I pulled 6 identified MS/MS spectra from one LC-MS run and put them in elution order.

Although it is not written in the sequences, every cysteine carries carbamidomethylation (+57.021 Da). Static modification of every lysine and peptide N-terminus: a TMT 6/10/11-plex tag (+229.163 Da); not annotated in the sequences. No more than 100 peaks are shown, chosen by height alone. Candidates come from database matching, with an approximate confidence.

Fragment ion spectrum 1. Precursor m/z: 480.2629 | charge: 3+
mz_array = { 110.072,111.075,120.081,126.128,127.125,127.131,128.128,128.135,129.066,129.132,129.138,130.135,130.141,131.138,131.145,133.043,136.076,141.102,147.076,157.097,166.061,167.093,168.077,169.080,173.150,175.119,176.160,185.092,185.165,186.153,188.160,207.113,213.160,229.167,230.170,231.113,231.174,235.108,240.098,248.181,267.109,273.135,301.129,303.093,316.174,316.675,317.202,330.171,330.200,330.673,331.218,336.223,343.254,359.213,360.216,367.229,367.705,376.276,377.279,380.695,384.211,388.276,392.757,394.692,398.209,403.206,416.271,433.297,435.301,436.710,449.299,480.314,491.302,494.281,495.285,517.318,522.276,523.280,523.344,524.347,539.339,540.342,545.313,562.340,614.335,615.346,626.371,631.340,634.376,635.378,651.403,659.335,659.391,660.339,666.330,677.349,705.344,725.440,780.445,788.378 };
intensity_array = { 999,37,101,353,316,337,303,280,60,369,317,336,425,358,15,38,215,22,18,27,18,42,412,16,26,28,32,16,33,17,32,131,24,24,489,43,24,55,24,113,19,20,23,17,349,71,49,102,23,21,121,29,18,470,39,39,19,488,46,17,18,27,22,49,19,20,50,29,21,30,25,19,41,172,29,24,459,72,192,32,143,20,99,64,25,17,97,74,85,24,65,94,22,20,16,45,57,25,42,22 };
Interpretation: EYHEQFK
Estimated confidence: 0.98
PTMs: only the fixed ones
Annotation:
m/z 110.072: imm. H
m/z 111.075: imm. H iso1
m/z 120.081: imm. F
m/z 126.128: reporter ion
m/z 127.125: reporter ion
m/z 127.131: reporter ion
m/z 128.128: reporter ion
m/z 128.135: reporter ion
m/z 129.132: reporter ion
m/z 129.138: reporter ion
m/z 130.135: reporter ion
m/z 130.141: reporter ion
m/z 131.138: reporter ion
m/z 131.145: reporter ion
m/z 136.076: imm. Y
m/z 230.170: cleaved tag
m/z 231.174: cleaved tag iso1
m/z 267.109: int HE
m/z 273.135: int YH-CO
m/z 301.129: int YH
m/z 330.171: b3²⁺
m/z 330.673: b3²⁺ iso1
m/z 331.218: a1
m/z 359.213: b1
m/z 360.216: b1 iso1
m/z 376.276: y1
m/z 377.279: y1 iso1
m/z 394.692: b4²⁺
m/z 494.281: a2
m/z 495.285: a2 iso1
m/z 522.276: b2
m/z 523.280: b2 iso1
m/z 523.344: y2
m/z 524.347: y2 iso1
m/z 631.340: a3
m/z 634.376: y3-NH3
m/z 635.378: y3-NH3 iso1
m/z 651.403: y3
m/z 659.335: b3
m/z 660.339: b3 iso1
m/z 780.445: y4
m/z 788.378: b4

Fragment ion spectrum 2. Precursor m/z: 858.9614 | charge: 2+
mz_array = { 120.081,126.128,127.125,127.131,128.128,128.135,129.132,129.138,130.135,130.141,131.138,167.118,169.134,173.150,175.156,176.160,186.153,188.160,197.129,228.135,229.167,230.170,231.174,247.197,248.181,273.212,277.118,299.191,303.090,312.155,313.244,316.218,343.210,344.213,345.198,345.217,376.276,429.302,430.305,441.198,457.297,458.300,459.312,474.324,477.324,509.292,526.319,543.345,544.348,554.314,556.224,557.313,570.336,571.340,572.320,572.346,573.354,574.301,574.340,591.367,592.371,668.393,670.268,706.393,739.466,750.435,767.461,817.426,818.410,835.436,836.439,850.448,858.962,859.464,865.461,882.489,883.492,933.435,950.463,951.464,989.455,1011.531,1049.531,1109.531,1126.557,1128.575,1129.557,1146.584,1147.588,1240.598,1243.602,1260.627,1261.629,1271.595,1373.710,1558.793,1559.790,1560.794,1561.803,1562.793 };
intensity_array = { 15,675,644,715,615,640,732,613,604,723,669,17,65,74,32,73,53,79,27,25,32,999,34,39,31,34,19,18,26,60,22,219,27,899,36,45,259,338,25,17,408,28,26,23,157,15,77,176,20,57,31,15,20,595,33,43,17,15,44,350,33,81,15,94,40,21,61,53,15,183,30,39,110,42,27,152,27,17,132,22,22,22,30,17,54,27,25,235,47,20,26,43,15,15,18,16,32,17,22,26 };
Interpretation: NLNPVDEDNTK
Estimated confidence: 0.99
PTMs: only the fixed ones
Annotation:
m/z 126.128: reporter ion
m/z 127.125: reporter ion
m/z 127.131: reporter ion
m/z 128.128: reporter ion
m/z 128.135: reporter ion
m/z 129.132: reporter ion
m/z 129.138: reporter ion
m/z 130.135: reporter ion
m/z 130.141: reporter ion
m/z 131.138: reporter ion
m/z 169.134: int PV-CO
m/z 197.129: int PV
m/z 228.135: int LN
m/z 230.170: cleaved tag
m/z 231.174: cleaved tag iso1
m/z 312.155: int PVD
m/z 316.218: a1
m/z 344.213: b1
m/z 345.217: b1 iso1
m/z 376.276: y1
m/z 429.302: a2
m/z 430.305: a2 iso1
m/z 441.198: int PVDE
m/z 457.297: b2
m/z 458.300: b2 iso1
m/z 459.312: y2-H2O
m/z 477.324: y2
m/z 543.345: a3
m/z 544.348: a3 iso1
m/z 554.314: b3-NH3
m/z 556.224: int PVDED
m/z 571.340: b3
m/z 572.346: b3 iso1
m/z 573.354: y3-H2O
m/z 574.340: y3-NH3
m/z 591.367: y3
m/z 592.371: y3 iso1
m/z 668.393: b4
m/z 670.268: int PVDEDN
m/z 706.393: y4
m/z 739.466: a5
m/z 750.435: b5-NH3
m/z 767.461: b5
m/z 817.426: y5-H2O
m/z 818.410: y5-NH3
m/z 835.436: y5
m/z 836.439: y5 iso1
m/z 850.448: precursor-NH3²⁺
m/z 858.962: precursor²⁺
m/z 859.464: precursor²⁺ iso1
m/z 865.461: b6-NH3
m/z 882.489: b6
m/z 883.492: b6 iso1
m/z 933.435: y6-NH3
m/z 950.463: y6
m/z 951.464: y6 iso1
m/z 1011.531: b7
m/z 1049.531: y7
m/z 1109.531: b8-NH3
m/z 1126.557: b8
m/z 1128.575: y8-H2O
m/z 1129.557: y8-NH3
m/z 1146.584: y8
m/z 1147.588: y8 iso1
m/z 1240.598: b9
m/z 1243.602: y9-NH3
m/z 1260.627: y9
m/z 1261.629: y9 iso1
m/z 1373.710: y10

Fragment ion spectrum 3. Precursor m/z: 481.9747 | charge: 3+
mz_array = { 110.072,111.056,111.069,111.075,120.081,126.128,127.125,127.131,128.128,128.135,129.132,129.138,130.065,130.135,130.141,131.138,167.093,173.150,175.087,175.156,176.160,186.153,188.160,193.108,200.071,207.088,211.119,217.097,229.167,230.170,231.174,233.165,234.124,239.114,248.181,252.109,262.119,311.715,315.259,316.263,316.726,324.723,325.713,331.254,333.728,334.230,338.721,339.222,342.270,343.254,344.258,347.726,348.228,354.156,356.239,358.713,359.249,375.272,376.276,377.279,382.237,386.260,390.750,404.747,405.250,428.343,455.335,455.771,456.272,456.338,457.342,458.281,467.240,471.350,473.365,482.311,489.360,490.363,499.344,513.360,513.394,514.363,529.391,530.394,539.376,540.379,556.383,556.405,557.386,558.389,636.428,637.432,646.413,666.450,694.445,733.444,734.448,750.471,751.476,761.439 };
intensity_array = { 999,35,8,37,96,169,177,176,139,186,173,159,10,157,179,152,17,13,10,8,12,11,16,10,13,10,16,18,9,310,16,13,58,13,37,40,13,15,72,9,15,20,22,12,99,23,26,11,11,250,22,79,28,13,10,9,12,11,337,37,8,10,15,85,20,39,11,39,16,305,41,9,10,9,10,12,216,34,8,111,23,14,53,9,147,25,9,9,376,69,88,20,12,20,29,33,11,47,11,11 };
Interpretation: LLTHNFLK
Estimated confidence: 0.99
PTMs: only the fixed ones
Annotation:
m/z 110.072: imm. H
m/z 111.075: imm. H iso1
m/z 120.081: imm. F
m/z 126.128: reporter ion
m/z 127.125: reporter ion
m/z 127.131: reporter ion
m/z 128.128: reporter ion
m/z 128.135: reporter ion
m/z 129.132: reporter ion
m/z 129.138: reporter ion
m/z 130.135: reporter ion
m/z 130.141: reporter ion
m/z 131.138: reporter ion
m/z 211.119: int TH-CO
m/z 230.170: cleaved tag
m/z 231.174: cleaved tag iso1
m/z 234.124: int NF-CO
m/z 239.114: int TH
m/z 252.109: int HN
m/z 262.119: int NF
m/z 315.259: a1
m/z 316.263: a1 iso1
m/z 338.721: b4-H2O²⁺
m/z 339.222: b4-H2O²⁺ iso1
m/z 343.254: b1
m/z 344.258: b1 iso1
m/z 347.726: b4²⁺
m/z 348.228: b4²⁺ iso1
m/z 359.249: y1-NH3
m/z 376.276: y1
m/z 377.279: y1 iso1
m/z 404.747: b5²⁺
m/z 405.250: b5²⁺ iso1
m/z 428.343: a2
m/z 456.338: b2
m/z 457.342: b2 iso1
m/z 471.350: y2-H2O
m/z 489.360: y2
m/z 490.363: y2 iso1
m/z 529.391: a3
m/z 530.394: a3 iso1
m/z 539.376: b3-H2O
m/z 540.379: b3-H2O iso1
m/z 557.386: b3
m/z 558.389: b3 iso1
m/z 636.428: y3
m/z 637.432: y3 iso1
m/z 666.450: a4
m/z 694.445: b4
m/z 733.444: y4-NH3
m/z 734.448: y4-NH3 iso1
m/z 750.471: y4
m/z 751.476: y4 iso1

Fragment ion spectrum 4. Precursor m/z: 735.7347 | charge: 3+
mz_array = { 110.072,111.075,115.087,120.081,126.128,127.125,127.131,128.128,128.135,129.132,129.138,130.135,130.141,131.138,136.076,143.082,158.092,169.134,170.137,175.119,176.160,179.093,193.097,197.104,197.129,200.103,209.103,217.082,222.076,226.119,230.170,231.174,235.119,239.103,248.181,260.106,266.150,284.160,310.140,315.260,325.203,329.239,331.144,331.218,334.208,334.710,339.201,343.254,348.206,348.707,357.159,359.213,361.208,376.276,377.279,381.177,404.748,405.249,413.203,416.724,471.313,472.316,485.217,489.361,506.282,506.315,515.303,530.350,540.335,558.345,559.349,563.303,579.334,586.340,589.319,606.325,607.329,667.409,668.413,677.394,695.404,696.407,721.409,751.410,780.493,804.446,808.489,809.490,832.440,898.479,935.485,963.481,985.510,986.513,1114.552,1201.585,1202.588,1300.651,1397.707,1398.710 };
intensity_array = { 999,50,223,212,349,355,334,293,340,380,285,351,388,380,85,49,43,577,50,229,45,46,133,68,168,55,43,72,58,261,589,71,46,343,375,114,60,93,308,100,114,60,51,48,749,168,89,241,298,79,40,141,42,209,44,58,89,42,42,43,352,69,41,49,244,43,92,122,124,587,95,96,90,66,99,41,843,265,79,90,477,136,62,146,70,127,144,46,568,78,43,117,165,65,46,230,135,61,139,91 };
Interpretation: IQSHLPVSESFGFTSALR
Estimated confidence: 0.99
PTMs: only the fixed ones
Annotation:
m/z 110.072: imm. H
m/z 111.075: imm. H iso1
m/z 120.081: imm. F
m/z 126.128: reporter ion
m/z 127.125: reporter ion
m/z 127.131: reporter ion
m/z 128.128: reporter ion
m/z 128.135: reporter ion
m/z 129.132: reporter ion
m/z 129.138: reporter ion
m/z 130.135: reporter ion
m/z 130.141: reporter ion
m/z 131.138: reporter ion
m/z 158.092: y1-NH3
m/z 175.119: y1
m/z 230.170: cleaved tag
m/z 231.174: cleaved tag iso1
m/z 266.150: int PVS-H2O
m/z 284.160: int PVS
m/z 315.260: a1
m/z 339.201: b4-H2O²⁺
m/z 343.254: b1
m/z 348.206: b4²⁺
m/z 348.707: b4²⁺ iso1
m/z 404.748: b5²⁺
m/z 405.249: b5²⁺ iso1
m/z 413.203: int PVSE
m/z 471.313: b2
m/z 472.316: b2 iso1
m/z 530.350: a3
m/z 540.335: b3-H2O
m/z 558.345: b3
m/z 559.349: b3 iso1
m/z 667.409: a4
m/z 668.413: a4 iso1
m/z 677.394: b4-H2O
m/z 695.404: b4
m/z 696.407: b4 iso1
m/z 751.410: y7
m/z 780.493: a5
m/z 808.489: b5
m/z 809.490: b5 iso1
m/z 898.479: y8
m/z 985.510: y9
m/z 986.513: y9 iso1
m/z 1114.552: y10
m/z 1201.585: y11
m/z 1202.588: y11 iso1
m/z 1300.651: y12
m/z 1397.707: y13
m/z 1398.710: y13 iso1

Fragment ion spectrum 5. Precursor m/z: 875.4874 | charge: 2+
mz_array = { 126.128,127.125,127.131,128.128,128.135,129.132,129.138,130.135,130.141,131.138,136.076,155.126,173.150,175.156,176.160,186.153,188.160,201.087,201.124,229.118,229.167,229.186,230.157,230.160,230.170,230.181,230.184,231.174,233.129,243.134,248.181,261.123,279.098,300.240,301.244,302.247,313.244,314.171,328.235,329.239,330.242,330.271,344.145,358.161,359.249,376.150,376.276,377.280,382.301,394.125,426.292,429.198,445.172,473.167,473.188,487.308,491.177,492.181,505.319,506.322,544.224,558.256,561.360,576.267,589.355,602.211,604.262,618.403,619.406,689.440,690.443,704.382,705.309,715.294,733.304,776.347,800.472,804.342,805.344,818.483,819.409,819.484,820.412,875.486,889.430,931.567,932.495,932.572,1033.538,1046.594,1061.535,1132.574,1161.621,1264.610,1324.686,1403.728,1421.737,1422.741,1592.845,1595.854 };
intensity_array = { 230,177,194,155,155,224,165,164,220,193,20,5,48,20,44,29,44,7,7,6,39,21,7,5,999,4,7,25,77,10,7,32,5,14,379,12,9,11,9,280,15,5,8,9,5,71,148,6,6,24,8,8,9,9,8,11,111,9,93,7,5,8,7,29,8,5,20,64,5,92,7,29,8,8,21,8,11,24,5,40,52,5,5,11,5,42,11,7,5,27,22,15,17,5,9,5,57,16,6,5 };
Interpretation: VPYDDLEALEK
Estimated confidence: 0.99
PTMs: only the fixed ones
Annotation:
m/z 126.128: reporter ion
m/z 127.125: reporter ion
m/z 127.131: reporter ion
m/z 128.128: reporter ion
m/z 128.135: reporter ion
m/z 129.132: reporter ion
m/z 129.138: reporter ion
m/z 130.135: reporter ion
m/z 130.141: reporter ion
m/z 131.138: reporter ion
m/z 136.076: imm. Y
m/z 201.087: int EA
m/z 201.124: int DL-CO
m/z 229.118: int DL
m/z 230.170: cleaved tag
m/z 231.174: cleaved tag iso1
m/z 233.129: int PY-CO
m/z 243.134: int LE
m/z 261.123: int PY
m/z 279.098: int YD
m/z 301.244: a1
m/z 302.247: a1 iso1
m/z 314.171: int LEA
m/z 329.239: b1
m/z 330.242: b1 iso1
m/z 344.145: int DDL
m/z 358.161: int DLE
m/z 359.249: y1-NH3
m/z 376.150: int PYD
m/z 376.276: y1
m/z 377.280: y1 iso1
m/z 394.125: int YDD
m/z 426.292: b2
m/z 429.198: int DLEA
m/z 473.188: int DDLE
m/z 487.308: y2-H2O
m/z 491.177: int PYDD
m/z 492.181: int PYDD iso1
m/z 505.319: y2
m/z 506.322: y2 iso1
m/z 561.360: a3
m/z 589.355: b3
m/z 604.262: int PYDDL
m/z 618.403: y3
m/z 619.406: y3 iso1
m/z 689.440: y4
m/z 690.443: y4 iso1
m/z 704.382: b4
m/z 733.304: int PYDDLE
m/z 800.472: y5-H2O
m/z 818.483: y5
m/z 819.409: b5
m/z 819.484: y5 iso1
m/z 820.412: b5 iso1
m/z 875.486: precursor²⁺
m/z 931.567: y6
m/z 932.495: b6
m/z 932.572: y6 iso1
m/z 1033.538: a7
m/z 1046.594: y7
m/z 1061.535: b7
m/z 1132.574: b8
m/z 1161.621: y8
m/z 1324.686: y9
m/z 1403.728: y10-H2O
m/z 1421.737: y10
m/z 1422.741: y10 iso1

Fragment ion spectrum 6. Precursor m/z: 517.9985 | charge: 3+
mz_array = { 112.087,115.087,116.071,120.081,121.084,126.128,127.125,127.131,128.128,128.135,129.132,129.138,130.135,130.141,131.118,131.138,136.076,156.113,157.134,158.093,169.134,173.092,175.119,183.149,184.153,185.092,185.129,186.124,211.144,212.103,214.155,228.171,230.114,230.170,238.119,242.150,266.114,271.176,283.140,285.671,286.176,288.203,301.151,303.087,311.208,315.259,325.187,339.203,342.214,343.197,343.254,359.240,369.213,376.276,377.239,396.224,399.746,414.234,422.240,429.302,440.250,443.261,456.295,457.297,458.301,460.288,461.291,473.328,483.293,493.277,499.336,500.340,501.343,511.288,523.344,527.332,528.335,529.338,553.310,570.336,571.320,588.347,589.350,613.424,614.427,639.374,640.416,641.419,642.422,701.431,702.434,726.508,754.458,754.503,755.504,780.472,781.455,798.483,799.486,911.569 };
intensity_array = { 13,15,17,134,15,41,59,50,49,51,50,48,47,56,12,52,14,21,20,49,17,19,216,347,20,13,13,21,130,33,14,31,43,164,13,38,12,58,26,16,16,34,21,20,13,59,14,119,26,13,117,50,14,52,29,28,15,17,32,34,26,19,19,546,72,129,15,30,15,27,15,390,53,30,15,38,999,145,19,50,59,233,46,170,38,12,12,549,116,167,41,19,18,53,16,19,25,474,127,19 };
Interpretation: LNALIPLQTALR
Estimated confidence: 0.99
PTMs: only the fixed ones
Annotation:
m/z 112.087: imm. R-NH3
m/z 126.128: reporter ion
m/z 127.125: reporter ion
m/z 127.131: reporter ion
m/z 128.128: reporter ion
m/z 128.135: reporter ion
m/z 129.132: reporter ion
m/z 129.138: reporter ion
m/z 130.135: reporter ion
m/z 130.141: reporter ion
m/z 131.138: reporter ion
m/z 157.134: int AL-CO
m/z 158.093: y1-NH3
m/z 173.092: int TA
m/z 175.119: y1
m/z 183.149: int IP-CO
m/z 184.153: int IP-CO iso1
m/z 185.129: int AL
m/z 211.144: int IP
m/z 212.103: int QT-H2O
m/z 214.155: int LQ-CO
m/z 230.114: int QT
m/z 230.170: cleaved tag
m/z 242.150: int LQ
m/z 271.176: y2-NH3
m/z 283.140: int QTA-H2O
m/z 285.671: y5-H2O²⁺
m/z 286.176: int TAL
m/z 288.203: y2
m/z 301.151: int QTA
m/z 315.259: a1
m/z 325.187: int LQT-H2O
m/z 339.203: int PLQ
m/z 342.214: y3-NH3
m/z 343.197: int LQT
m/z 343.254: b1
m/z 359.240: y3
m/z 399.746: y7²⁺
m/z 414.234: int LQTA
m/z 429.302: a2
m/z 440.250: int PLQT
m/z 443.261: y4-NH3
m/z 457.297: b2
m/z 458.301: b2 iso1
m/z 460.288: y4
m/z 461.291: y4 iso1
m/z 500.340: a3
m/z 501.343: a3 iso1
m/z 511.288: int PLQTA
m/z 528.335: b3
m/z 529.338: b3 iso1
m/z 570.336: y5-H2O
m/z 571.320: y5-NH3
m/z 588.347: y5
m/z 589.350: y5 iso1
m/z 613.424: a4
m/z 614.427: a4 iso1
m/z 641.419: b4
m/z 642.422: b4 iso1
m/z 701.431: y6
m/z 702.434: y6 iso1
m/z 726.508: a5
m/z 754.503: b5
m/z 755.504: b5 iso1
m/z 780.472: y7-H2O
m/z 781.455: y7-NH3
m/z 798.483: y7
m/z 799.486: y7 iso1
m/z 911.569: y8

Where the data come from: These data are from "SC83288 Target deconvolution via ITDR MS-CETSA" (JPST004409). The sample analysed here came from Plasmodium falciparum. Target deconvolution of the antimalarial compound SC83288 in live Plasmodium falciparum using isothermal dose-response mass spectrometry cellular thermal shift assay (ITDR-MS-CETSA). Cells were treated with a 10-point drug concentration range plus DMSO, heated at one of four temperatures (37, 50, 55, 60 °C), and the dose series was multiplexed by TMT labelling and split into 20 high-pH fractions per temperature. Enzymatic digestion was performed using trypsin. Mass spectrometer Q Exactive, fragmentation HCD.